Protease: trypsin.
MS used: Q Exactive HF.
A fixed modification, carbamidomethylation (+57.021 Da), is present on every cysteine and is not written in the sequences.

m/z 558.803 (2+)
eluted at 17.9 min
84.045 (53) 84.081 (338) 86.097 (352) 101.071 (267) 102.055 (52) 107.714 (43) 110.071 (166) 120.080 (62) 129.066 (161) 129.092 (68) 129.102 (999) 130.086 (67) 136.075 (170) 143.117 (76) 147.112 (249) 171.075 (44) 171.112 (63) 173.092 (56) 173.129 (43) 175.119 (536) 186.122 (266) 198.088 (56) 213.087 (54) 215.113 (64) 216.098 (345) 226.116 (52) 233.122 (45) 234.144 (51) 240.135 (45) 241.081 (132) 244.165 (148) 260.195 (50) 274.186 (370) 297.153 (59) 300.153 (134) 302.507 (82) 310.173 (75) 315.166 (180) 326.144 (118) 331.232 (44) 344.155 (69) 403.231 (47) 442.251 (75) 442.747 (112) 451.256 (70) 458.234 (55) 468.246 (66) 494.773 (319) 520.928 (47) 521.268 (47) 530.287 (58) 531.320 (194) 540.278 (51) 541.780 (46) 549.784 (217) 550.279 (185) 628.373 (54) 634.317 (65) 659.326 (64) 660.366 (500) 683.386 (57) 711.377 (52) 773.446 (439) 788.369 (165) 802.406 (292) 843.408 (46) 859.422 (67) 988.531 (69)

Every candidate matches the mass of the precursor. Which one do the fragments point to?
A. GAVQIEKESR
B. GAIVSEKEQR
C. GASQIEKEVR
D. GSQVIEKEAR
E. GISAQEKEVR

Option: C; peptide: GASQIEKEVR. Matched b and y ions per candidate: 5 for A, 5 for B, 14 for C, 2 for D and 8 for E.

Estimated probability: 99%
Interpreted peaks: E-H2O immonium (84.05) | K-NH3 immonium (84.08) | L/I immonium (86.10) | a2 (101.07) | E immonium (102.06) | b2 (129.07) | y1 (175.12) | b3-H2O (198.09) | b3 (216.10) | y2 (274.19) | b4-H2O (326.14) | b4 (344.16) | y3 (403.23) | y7-H2O^2 (442.25) | y7-NH3^2 (442.75) | y7^2 (451.26) | y8^2 (494.77) | y9^2 (530.29) | y4 (531.32) | y5 (660.37) | y6 (773.45) | b8 (843.41) | y8 (988.53)